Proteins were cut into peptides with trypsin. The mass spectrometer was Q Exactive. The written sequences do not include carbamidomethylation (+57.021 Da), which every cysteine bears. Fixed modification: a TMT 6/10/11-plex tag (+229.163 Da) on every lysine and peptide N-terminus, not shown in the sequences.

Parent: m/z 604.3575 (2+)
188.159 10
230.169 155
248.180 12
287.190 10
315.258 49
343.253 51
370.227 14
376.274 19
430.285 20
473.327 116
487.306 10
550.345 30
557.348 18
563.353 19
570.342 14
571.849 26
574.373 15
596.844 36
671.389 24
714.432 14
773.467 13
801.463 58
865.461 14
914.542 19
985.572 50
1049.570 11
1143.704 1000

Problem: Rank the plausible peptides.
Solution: ISGM[+15.9949]TPK 0.99

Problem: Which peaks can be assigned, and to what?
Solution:
376.27 → y1
473.33 → y2
574.37 → y3
865.46 → y6
343.25 → b1
430.29 → b2
487.31 → b3
557.35 → y3-NH3
714.43 → y5-CH4SO
801.46 → y6-CH4SO
570.34 → b4-CH4SO
671.39 → b5-CH4SO
315.26 → a1
230.17 → whole tag

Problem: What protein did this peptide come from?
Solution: Uncharacterized protein (NEMVEDRAFT_v1g241555, A7RYG2), residues 257 to 263.